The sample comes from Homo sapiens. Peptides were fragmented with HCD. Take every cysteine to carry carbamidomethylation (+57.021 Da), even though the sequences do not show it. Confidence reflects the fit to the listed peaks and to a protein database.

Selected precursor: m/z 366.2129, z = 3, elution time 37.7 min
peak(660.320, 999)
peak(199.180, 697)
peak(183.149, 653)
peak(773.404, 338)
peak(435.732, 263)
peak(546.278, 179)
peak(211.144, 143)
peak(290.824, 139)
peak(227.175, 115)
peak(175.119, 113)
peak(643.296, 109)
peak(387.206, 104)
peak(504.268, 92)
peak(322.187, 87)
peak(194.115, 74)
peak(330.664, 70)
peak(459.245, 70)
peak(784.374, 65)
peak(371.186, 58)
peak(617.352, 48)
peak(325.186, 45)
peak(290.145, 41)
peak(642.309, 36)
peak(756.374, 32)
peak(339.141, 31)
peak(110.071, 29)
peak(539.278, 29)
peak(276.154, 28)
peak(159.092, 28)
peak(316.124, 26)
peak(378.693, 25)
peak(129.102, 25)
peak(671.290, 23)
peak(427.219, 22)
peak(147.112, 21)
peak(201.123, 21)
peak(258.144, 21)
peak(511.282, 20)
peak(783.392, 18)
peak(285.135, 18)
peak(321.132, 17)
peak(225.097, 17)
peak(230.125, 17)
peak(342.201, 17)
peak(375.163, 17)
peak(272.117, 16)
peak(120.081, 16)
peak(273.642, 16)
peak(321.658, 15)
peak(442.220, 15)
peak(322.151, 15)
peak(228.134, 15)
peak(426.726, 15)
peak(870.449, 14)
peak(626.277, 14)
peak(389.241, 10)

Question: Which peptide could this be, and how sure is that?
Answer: IIPINSHFR
How sure: firm

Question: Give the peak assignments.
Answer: y5+ = 660.32, a2+ = 199.18, internal IP-CO = 183.15, y6+ = 773.40, y7++ = 435.73, y4+ = 546.28, internal IP = 211.14, y7+++ = 290.82, b2+ = 227.18, y1+ = 175.12, y5-NH3+ = 643.30, y6++ = 387.21, y2+ = 322.19, y5++ = 330.66, y3+ = 459.25, internal PIN = 325.19, y5-H2O+ = 642.31, y6-NH3+ = 756.37, internal NSH = 339.14, imm(H) = 110.07, y6-NH3++ = 378.69, y7-NH3++ = 427.22, internal HF = 285.14, internal NSH-H2O = 321.13, internal SH = 225.10, y3++ = 230.13, imm(F) = 120.08, y4++ = 273.64, y5-H2O++ = 321.66, y3-NH3+ = 442.22, y5-NH3++ = 322.15, internal IN = 228.13, y7-H2O++ = 426.73, y7+ = 870.45